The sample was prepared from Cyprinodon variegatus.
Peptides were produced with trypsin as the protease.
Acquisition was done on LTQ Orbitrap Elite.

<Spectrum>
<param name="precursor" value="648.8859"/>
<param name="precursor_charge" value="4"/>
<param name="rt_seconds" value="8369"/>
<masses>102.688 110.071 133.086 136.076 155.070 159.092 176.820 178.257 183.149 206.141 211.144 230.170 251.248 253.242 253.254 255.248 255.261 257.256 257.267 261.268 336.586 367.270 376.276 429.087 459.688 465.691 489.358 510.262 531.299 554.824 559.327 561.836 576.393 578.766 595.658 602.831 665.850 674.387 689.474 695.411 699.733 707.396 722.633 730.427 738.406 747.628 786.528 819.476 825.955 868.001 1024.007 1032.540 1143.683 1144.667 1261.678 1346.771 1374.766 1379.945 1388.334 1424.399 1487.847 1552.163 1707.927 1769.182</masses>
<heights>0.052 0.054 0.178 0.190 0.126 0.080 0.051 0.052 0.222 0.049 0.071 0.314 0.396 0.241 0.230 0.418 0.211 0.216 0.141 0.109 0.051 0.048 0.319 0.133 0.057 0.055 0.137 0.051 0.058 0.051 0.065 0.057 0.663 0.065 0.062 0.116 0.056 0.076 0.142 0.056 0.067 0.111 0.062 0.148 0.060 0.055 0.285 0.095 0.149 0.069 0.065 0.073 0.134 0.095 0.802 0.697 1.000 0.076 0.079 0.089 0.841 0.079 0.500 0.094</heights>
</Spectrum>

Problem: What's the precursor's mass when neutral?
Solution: The value is 2591.514 Da, the product of (m/z − 1.00728) and 4.

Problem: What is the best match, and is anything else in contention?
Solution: (+229.16)-SVDSNK(+229.16)DGLLYGVPISIK(+229.16)
P(correct): 99%
Alternatives: nothing close

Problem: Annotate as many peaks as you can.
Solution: 1374.766 = b9, 1487.847 = b10, 1261.678 = b8, 1346.771 = a9, 576.393 = y3, 1707.927 = b12, 376.276 = y1, 230.170 = intact tag, 786.528 = y5, 183.149 = internal PI-CO, 136.076 = Y immonium, 825.955 = b11++, 689.474 = y4, 489.358 = y2, 602.831 = b7++, 211.144 = internal PI, 531.299 = b3